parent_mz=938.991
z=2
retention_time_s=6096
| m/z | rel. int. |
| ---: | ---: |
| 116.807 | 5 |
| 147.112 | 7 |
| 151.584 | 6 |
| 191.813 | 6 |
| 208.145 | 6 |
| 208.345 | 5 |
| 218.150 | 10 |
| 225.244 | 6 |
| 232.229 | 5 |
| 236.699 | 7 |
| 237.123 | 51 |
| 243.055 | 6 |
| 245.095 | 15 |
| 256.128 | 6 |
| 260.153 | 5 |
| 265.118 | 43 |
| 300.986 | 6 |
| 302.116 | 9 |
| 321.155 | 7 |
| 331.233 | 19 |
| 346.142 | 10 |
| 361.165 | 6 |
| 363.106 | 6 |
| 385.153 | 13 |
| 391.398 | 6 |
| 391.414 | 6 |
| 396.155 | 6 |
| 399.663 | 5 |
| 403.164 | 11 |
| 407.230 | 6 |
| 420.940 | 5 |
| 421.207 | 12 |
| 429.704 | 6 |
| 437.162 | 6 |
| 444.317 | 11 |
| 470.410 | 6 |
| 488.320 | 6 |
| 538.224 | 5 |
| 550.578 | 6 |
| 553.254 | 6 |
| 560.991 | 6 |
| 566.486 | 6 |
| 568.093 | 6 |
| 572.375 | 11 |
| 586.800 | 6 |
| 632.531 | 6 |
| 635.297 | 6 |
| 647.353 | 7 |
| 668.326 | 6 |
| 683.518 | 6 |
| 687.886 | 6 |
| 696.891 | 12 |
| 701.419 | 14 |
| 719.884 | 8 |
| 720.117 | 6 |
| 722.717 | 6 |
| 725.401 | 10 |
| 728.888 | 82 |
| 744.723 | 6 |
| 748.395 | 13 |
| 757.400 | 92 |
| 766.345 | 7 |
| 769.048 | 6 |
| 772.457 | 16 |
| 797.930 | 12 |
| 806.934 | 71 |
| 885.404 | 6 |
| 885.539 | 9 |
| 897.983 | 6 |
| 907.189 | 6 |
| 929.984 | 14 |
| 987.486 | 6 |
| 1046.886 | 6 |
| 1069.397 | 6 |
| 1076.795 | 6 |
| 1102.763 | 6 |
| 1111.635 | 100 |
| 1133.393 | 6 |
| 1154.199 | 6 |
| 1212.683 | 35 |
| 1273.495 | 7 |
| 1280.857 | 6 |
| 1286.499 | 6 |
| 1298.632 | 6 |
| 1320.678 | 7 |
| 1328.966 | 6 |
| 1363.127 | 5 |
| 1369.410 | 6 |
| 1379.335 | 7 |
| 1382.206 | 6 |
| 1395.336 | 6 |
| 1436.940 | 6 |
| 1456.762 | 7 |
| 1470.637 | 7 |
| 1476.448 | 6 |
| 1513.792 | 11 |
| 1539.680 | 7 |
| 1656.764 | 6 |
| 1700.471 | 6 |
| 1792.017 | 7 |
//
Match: TYVGPM[Oxidation]TPELAEQILAK
Estimated confidence: 99%
Organism: Chlamydomonas reinhardtii
Observed mass: 1875.967 Da
Fragment ions: 147.112 = y1; 218.150 = y2; 237.123 = a2; 245.095 = internal-PM[Oxidation]; 265.118 = b2; 302.116 = internal-GPM[Oxidation]; 331.233 = y3; 346.142 = internal-PM[Oxidation]T; 403.164 = internal-GPM[Oxidation]T; 421.207 = b4; 444.317 = y4; 572.375 = y5; 668.326 = internal-PELAEQ; 696.891 = y13-CH4SO++; 701.419 = y6; 719.884 = y13-H2O++; 725.401 = y14-CH4SO++; 728.888 = y13++; 748.395 = y14-H2O++; 757.400 = y14++; 766.345 = b7; 772.457 = y7; 797.930 = y15-H2O++; 806.934 = y15++; 885.539 = y8; 929.984 = parent-H2O++; 1111.635 = y10; 1212.683 = y11; 1456.762 = y13; 1513.792 = y14

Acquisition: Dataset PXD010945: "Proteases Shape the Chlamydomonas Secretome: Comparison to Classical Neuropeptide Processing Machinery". Biological source: Chlamydomonas reinhardtii. Recorded for this sample: material: soluble secretome of mating gametes; extract: SDS-PAGE gel slice, tryptic digest. Cleaved with trypsin. The spectra were recorded on Orbitrap Fusion.